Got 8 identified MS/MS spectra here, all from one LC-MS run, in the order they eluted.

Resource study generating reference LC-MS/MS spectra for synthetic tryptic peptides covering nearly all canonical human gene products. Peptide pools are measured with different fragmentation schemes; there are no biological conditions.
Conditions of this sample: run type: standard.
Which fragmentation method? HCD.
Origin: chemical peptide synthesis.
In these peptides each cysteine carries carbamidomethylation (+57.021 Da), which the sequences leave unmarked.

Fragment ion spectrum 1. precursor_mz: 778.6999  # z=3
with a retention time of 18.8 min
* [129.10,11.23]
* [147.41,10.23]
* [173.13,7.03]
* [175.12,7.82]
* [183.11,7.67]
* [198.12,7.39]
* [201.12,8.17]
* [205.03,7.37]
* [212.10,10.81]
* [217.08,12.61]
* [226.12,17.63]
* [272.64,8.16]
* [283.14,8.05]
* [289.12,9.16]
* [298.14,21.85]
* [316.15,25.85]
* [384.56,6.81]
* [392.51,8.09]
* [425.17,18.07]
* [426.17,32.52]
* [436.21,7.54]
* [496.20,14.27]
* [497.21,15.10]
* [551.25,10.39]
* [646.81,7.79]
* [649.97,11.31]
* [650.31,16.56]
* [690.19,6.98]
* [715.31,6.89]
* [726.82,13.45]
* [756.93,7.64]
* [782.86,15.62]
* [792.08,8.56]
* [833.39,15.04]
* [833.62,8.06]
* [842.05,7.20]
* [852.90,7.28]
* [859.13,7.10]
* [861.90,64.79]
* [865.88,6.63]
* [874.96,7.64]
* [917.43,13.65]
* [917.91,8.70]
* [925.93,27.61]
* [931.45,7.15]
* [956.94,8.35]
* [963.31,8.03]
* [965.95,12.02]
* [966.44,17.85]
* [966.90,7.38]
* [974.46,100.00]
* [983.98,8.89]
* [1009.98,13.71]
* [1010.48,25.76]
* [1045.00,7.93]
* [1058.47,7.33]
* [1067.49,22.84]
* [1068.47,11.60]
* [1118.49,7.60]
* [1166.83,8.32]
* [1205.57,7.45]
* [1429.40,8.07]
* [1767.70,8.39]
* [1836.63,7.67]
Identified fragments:
175.12 y1
782.86 y15^2+
833.39 y16^2+
861.90 y17^2+
925.93 y18^2+
974.46 y19^2+
1009.98 y20^2+
1067.49 y21^2+
201.12 b2
316.15 b3
852.90 y17-H2O^2+
965.95 y19-NH3^2+
183.11 b2-H2O
298.14 b3-H2O
173.13 a2
198.12 internal PQ-CO
217.08 internal TD
226.12 internal PQ
283.14 internal PQG
966.44 y19-NH3^2+ isotope
1010.48 y20^2+ isotope
Best match: VTDAPQGTLCGTGNRNSGSQSAR [good]
Calculated mass: 2333.0778 Da

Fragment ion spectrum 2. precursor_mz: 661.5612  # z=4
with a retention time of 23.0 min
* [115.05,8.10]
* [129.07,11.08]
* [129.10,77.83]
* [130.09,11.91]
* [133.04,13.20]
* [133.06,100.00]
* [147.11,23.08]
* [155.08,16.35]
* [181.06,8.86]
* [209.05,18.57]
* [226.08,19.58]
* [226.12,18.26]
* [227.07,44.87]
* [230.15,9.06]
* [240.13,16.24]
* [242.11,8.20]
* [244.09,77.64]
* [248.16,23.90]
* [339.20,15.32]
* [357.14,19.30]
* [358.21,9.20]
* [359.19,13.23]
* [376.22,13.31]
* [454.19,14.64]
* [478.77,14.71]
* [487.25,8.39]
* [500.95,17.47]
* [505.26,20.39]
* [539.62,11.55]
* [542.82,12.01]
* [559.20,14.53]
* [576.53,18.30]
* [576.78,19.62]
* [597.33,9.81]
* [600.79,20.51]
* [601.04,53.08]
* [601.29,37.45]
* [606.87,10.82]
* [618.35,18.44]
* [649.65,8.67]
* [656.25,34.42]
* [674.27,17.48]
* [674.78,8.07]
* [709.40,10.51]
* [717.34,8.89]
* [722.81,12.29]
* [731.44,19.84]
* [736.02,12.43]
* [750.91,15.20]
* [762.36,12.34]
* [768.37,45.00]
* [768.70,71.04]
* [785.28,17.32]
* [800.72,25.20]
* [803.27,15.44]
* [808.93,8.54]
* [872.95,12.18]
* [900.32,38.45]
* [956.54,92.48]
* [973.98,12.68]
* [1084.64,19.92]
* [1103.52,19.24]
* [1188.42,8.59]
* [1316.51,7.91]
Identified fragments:
147.11 y1
248.16 y2
376.22 y3
505.26 y4
618.35 y5
731.44 y6
956.54 y8
478.77 y8^2+
1084.64 y9
542.82 y9^2+
606.87 y10^2+
750.91 y12^2+
500.95 y12^3+
872.95 y14^2+
973.98 y16^2+
649.65 y16^3+
1103.52 y19^2+
736.02 y19^3+
768.37 y20^3+
576.53 y20^4+
800.72 y21^3+
600.79 y21^4+
244.09 b2
129.10 y1-H2O
130.09 y1-NH3
230.15 y2-H2O
358.21 y3-H2O
359.19 y3-NH3
487.25 y4-H2O
226.08 b2-H2O
227.07 b2-NH3
155.08 internal PG
226.12 internal QP
242.11 internal PGS
339.20 internal PQL
357.14 internal PGSD
454.19 internal PPGSD
559.20 internal PGSDSD
133.04 immonium C(cam)
576.78 y20^4+ isotope
601.04 y21^4+ isotope
601.29 y21^4+ 2nd isotope
768.70 y20^3+ isotope
Best match: DQPPGSDSDEDCQKKPQLLEQTK [firm]
Calculated mass: 2642.2130 Da

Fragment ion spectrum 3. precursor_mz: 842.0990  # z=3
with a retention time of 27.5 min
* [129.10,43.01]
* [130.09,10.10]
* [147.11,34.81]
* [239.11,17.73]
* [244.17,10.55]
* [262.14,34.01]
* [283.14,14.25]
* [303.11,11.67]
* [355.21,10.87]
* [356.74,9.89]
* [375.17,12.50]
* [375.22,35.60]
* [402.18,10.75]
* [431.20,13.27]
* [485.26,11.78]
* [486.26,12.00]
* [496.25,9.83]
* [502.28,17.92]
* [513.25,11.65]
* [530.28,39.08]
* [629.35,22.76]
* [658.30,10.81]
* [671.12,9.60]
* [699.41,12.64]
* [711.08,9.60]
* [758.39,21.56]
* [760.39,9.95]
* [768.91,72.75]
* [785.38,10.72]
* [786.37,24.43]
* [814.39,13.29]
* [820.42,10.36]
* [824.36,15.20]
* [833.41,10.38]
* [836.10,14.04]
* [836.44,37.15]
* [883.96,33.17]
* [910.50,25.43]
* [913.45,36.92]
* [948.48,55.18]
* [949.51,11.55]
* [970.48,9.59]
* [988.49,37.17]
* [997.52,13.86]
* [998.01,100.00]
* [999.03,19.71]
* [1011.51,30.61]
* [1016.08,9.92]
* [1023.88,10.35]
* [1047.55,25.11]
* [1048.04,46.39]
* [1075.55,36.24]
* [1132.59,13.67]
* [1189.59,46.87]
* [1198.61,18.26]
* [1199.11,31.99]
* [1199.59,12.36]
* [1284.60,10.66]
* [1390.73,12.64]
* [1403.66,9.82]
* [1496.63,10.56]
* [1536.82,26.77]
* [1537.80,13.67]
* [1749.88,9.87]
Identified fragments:
147.11 y1
262.14 y2
375.22 y3
699.41 y6
910.50 y8
1536.82 y14
768.91 y14^2+
883.96 y16^2+
948.48 y17^2+
998.01 y18^2+
1047.55 y19^2+
1198.61 y22^2+
431.20 b4
530.28 b5
629.35 b6
758.39 b7
988.49 b9
913.45 b17^2+
1011.51 b19^2+
1075.55 b20^2+
1189.59 b22^2+
129.10 y1-H2O
130.09 y1-NH3
485.26 y4-H2O
486.26 y4-NH3
760.39 y14-NH3^2+
1749.88 y16-NH3
283.14 b3-NH3
513.25 b5-NH3
970.48 b9-H2O
502.28 a5
836.10 precursor-H2O^3+
836.44 precursor-NH3^3+
303.11 internal GNM
1199.11 y22^2+ isotope
Best match: KGNMVVETEPSSAQRPNPVQLDK [firm]
Calculated mass: 2523.2751 Da

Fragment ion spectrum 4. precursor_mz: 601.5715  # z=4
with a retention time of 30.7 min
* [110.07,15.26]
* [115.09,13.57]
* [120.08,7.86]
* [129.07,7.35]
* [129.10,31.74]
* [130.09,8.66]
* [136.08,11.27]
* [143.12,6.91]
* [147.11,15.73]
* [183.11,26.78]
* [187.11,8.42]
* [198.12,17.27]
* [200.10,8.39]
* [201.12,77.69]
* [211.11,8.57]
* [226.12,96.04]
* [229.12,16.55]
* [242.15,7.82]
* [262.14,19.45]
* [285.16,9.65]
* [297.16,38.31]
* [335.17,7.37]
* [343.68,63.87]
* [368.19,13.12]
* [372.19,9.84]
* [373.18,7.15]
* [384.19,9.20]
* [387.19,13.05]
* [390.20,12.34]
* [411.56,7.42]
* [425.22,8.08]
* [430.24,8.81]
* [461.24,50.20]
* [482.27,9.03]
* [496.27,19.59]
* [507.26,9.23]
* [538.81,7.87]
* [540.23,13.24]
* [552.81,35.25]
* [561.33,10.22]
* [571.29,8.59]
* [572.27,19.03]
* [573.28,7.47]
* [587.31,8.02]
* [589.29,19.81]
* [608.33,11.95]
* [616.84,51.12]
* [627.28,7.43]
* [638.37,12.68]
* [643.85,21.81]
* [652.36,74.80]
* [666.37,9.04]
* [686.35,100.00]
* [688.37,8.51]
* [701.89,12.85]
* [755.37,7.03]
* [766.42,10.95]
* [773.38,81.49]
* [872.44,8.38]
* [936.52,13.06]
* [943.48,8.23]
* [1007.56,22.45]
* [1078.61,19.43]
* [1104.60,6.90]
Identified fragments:
147.11 y1
262.14 y2
390.20 y3
461.24 y4
589.29 y5
686.35 y6
343.68 y6^2+
773.38 y7
387.19 y7^2+
872.44 y8
943.48 y9
229.12 b2
766.42 b15^2+
129.10 y1-H2O
130.09 y1-NH3
372.19 y3-H2O
373.18 y3-NH3
571.29 y5-H2O
572.27 y5-NH3
335.17 y6-NH3^2+
755.37 y7-H2O
211.11 b2-H2O
507.26 b5-H2O
201.12 a2
187.11 internal VS
198.12 internal PQ-CO
200.10 internal QA
226.12 internal PQ
242.15 internal LQ
297.16 internal PQA
368.19 internal PQAA
384.19 internal SPQA
425.22 internal PQAQ
110.07 immonium H
Best match: EVPQAASKTHGLLQAVSPQAQDK [good]
Calculated mass: 2402.2554 Da

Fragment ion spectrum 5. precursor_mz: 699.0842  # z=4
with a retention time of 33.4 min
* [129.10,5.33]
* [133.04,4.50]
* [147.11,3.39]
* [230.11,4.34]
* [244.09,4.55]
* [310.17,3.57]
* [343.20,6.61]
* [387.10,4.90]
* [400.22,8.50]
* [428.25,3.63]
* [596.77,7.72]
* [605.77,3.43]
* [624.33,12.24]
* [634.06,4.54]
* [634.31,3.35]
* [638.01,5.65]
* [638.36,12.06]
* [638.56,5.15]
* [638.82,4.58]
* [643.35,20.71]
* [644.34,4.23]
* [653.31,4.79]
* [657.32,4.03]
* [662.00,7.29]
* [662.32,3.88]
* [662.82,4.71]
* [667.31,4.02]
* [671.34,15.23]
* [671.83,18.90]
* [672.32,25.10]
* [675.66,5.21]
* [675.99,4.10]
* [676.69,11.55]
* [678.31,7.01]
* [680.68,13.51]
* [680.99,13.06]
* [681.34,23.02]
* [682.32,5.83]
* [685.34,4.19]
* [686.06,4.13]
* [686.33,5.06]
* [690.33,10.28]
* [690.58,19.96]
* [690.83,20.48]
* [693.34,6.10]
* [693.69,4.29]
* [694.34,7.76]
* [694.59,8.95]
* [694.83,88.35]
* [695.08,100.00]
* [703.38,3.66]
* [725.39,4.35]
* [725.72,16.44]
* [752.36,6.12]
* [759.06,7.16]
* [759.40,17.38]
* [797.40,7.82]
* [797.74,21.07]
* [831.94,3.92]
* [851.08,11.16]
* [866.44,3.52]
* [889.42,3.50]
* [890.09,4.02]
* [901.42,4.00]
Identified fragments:
147.11 y1
752.36 y6
638.01 y16^3+
725.39 y18^3+
759.06 y19^3+
797.40 y20^3+
244.09 b2
681.34 b17^3+
129.10 y1-H2O
387.10 b3-NH3
694.59 precursor-H2O^4+
694.83 precursor-NH3^4+
133.04 immonium C(cam)
695.08 precursor-NH3^4+ isotope
759.40 y19^3+ isotope
797.74 y20^3+ isotope
Best match: QDCDTFDLHEKPLKSNLSFENQK [good]
Calculated mass: 2792.3076 Da

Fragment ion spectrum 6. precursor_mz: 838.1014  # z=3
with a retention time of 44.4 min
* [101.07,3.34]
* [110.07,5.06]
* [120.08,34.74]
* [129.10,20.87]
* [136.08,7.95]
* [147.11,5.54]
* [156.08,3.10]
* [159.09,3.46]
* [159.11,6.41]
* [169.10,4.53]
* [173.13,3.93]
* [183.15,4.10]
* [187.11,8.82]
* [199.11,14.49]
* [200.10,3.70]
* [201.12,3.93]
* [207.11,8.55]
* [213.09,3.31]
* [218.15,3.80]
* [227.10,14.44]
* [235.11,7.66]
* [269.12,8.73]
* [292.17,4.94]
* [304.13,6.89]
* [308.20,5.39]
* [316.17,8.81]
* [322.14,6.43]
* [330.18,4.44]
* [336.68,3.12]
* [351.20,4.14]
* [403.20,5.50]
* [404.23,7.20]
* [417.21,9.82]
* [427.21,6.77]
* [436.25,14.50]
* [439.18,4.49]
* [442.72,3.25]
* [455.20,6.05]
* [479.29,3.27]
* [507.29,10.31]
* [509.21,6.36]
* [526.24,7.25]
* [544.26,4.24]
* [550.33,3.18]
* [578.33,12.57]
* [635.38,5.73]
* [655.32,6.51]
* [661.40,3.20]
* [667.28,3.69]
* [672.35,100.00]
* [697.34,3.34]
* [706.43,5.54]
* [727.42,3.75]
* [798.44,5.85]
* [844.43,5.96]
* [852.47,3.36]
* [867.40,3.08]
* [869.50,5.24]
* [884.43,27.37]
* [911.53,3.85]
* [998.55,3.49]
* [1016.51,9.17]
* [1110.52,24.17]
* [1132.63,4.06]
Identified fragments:
147.11 y1
218.15 y2
404.23 y3
672.35 y6
336.68 y6^2+
884.43 y8
442.72 y8^2+
1110.52 y10
844.43 y16^2+
187.11 b2
1132.63 b10
129.10 y1-H2O
201.12 y2-NH3
655.32 y6-NH3
867.40 y8-NH3
169.10 b2-H2O
316.17 b3-H2O
403.20 b4-H2O
159.11 a2
199.11 internal PE-CO
200.10 internal QA
207.11 internal SF-CO
213.09 internal PD
227.10 internal PE
235.11 internal SF
269.12 internal PGN
292.17 internal YK
304.13 internal SFS-H2O
308.20 internal PPI
322.14 internal SFS
436.25 internal PPIQ
439.18 internal PEPD
455.20 internal PGNW
507.29 internal PPIQA
526.24 internal PGNWA
578.33 internal PPIQAA
101.07 immonium Q
120.08 immonium F
136.08 immonium Y
159.09 immonium W
Best match: VSFSLYKPPIQAAPEPDPGNWAK [good]
Calculated mass: 2511.2798 Da

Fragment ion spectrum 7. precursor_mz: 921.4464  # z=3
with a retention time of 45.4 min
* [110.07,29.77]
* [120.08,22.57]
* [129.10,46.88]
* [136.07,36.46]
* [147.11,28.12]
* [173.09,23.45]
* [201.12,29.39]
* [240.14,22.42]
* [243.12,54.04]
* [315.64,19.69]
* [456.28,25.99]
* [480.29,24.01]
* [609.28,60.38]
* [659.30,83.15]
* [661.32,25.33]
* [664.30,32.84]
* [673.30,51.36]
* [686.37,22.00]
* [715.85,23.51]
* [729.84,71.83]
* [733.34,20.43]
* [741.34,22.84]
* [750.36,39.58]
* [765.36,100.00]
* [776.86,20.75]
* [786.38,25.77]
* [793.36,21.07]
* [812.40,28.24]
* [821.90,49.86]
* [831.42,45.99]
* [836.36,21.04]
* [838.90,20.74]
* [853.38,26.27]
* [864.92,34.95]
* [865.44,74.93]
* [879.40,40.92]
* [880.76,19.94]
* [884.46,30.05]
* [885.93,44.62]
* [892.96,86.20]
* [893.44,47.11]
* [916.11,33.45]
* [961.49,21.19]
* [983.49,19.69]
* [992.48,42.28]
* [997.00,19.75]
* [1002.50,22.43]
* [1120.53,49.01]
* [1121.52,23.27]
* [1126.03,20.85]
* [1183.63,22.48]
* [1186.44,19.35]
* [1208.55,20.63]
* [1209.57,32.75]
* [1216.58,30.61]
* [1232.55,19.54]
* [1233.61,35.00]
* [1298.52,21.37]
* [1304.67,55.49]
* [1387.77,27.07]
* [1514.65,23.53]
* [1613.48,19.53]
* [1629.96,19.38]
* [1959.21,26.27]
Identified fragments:
750.36 y6
879.40 y7
992.48 y8
1120.53 y9
1233.61 y10
1304.67 y11
1121.52 b9
1208.55 b10
673.30 b11^2+
729.84 b12^2+
765.36 b13^2+
821.90 b14^2+
885.93 b15^2+
733.34 y6-NH3
1216.58 y10-NH3
812.40 y14-H2O^2+
664.30 b11-H2O^2+
110.07 immonium H
120.08 immonium F
Best match: DSVEFRNICSHLALQIEGQQFDR [good]
Calculated mass: 2761.3242 Da

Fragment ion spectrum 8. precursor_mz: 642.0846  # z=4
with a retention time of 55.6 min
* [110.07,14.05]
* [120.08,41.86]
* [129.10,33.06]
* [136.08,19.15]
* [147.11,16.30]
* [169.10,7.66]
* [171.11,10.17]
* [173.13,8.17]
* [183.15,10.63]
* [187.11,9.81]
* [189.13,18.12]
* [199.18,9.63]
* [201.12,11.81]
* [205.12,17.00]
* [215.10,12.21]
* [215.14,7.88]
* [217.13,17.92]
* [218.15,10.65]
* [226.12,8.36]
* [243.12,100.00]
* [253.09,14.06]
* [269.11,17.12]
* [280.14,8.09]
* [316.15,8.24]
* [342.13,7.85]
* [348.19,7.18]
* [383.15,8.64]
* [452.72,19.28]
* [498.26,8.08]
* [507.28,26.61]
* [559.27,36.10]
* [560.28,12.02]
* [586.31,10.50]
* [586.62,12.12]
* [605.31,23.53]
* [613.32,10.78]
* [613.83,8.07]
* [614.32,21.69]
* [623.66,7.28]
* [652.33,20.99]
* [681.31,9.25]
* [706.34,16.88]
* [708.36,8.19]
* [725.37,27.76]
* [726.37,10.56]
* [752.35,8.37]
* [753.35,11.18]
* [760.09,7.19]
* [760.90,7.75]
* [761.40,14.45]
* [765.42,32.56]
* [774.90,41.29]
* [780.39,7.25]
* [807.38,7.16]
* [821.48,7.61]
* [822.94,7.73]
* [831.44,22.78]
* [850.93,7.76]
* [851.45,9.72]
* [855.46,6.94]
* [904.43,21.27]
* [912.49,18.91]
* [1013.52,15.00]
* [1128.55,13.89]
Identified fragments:
147.11 y1
218.15 y2
559.27 y5
280.14 y5^2+
706.34 y6
807.38 y7
904.43 y8
452.72 y8^2+
850.93 y15^2+
269.11 b2
383.15 b3
681.31 b6
752.35 b7
725.37 b13^2+
774.90 b14^2+
831.44 b15^2+
129.10 y1-H2O
201.12 y2-NH3
316.15 y3-NH3
614.32 y11-H2O^2+
652.33 b12-NH3^2+
822.94 b15-NH3^2+
342.13 internal PED
110.07 immonium H
120.08 immonium F
Best match: MHNLNAALDALREVLPTFPEDAK [firm]
Calculated mass: 2564.3057 Da